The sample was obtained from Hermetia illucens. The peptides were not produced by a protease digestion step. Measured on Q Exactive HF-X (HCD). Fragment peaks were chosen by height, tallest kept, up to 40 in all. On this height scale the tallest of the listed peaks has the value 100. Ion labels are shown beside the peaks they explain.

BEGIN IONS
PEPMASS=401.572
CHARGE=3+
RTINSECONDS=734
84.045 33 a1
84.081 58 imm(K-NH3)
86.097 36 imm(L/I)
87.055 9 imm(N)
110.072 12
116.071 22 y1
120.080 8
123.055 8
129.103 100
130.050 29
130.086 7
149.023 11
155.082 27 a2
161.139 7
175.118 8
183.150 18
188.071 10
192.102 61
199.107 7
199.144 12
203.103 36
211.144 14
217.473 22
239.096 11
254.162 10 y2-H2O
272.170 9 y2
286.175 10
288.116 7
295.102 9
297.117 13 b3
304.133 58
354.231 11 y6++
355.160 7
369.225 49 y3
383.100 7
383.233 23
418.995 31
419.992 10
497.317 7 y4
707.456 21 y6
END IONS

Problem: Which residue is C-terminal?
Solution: The residue is proline (P).

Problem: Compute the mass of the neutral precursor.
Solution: Applying (m/z − 1.00728) × 3 yields 1201.694 Da.

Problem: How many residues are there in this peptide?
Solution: It has 11 residues.

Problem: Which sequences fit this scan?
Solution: (-17.03)-QANAKPLKPRP
Confidence: 99%